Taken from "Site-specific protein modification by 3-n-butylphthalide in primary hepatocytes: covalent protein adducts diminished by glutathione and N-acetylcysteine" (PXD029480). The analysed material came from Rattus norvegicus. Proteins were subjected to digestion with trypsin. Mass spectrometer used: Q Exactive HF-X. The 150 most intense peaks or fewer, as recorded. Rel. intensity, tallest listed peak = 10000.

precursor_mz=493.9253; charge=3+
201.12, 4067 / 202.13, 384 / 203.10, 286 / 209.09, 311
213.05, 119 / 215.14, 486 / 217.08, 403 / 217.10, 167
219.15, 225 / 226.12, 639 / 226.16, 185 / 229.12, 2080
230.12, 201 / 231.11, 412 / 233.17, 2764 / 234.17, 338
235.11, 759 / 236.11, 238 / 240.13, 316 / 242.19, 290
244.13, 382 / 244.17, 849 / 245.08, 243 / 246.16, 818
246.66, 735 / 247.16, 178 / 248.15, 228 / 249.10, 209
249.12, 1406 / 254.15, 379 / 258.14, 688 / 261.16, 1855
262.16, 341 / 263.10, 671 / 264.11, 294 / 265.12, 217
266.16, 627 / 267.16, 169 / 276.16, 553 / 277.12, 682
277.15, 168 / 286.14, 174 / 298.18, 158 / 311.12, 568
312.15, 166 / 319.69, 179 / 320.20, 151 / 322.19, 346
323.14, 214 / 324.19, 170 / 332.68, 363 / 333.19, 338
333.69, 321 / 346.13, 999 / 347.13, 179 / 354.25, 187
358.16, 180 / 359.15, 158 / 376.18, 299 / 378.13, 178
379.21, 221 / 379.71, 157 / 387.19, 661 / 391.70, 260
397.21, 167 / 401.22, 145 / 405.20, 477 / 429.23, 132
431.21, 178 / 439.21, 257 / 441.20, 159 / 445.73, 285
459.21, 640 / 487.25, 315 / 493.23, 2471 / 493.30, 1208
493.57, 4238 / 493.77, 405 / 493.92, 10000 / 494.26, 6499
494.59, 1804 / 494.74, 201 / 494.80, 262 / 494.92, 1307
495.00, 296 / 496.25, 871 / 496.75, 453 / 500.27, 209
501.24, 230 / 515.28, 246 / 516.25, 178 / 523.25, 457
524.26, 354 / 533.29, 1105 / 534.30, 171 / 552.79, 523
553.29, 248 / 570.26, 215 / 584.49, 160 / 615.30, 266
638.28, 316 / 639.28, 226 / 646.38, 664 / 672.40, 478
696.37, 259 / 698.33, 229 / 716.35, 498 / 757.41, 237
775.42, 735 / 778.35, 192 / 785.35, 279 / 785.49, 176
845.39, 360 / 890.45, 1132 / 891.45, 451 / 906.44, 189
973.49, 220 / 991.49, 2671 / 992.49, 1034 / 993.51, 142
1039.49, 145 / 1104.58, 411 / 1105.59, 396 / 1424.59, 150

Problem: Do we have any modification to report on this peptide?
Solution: Modifications to report: none.

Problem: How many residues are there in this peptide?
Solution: Residue count: 12.

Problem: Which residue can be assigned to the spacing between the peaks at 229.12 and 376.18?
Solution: They sit 147.06 apart, and that matches phenylalanine (F) (residue mass 147.07).

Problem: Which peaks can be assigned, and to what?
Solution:
276.16 → y2
405.20 → y3
203.10 → y3++
533.29 → y4
646.38 → y5
775.42 → y6
890.45 → y7
445.73 → y7++
991.49 → y8
496.25 → y8++
1104.58 → y9
552.79 → y9++
229.12 → b2
376.18 → b3
258.14 → y2-H2O
387.19 → y3-H2O
515.28 → y4-H2O
757.41 → y6-H2O
379.21 → y6-H2O++
973.49 → y8-H2O
487.25 → y8-H2O++
201.12 → a2
358.16 → internal DEI
459.21 → internal LTDE
500.27 → internal EIKE
379.71 → y6-H2O++ iso1
496.75 → y8++ iso1
553.29 → y9++ iso1
891.45 → y7 iso1
992.49 → y8 iso1
1105.59 → y9 iso1

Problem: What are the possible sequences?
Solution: VEFLTDEIKEEK
Match probability: 99%
Competing matches: none

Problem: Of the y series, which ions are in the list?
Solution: y2, y3, y4, y5, y6, y7, y8 and y9.

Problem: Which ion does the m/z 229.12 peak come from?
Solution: The signal at m/z 229.12 is annotated b2: the first 2 residues (VE), charge 1+.

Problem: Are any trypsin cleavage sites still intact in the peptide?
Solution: n = 1; after K9.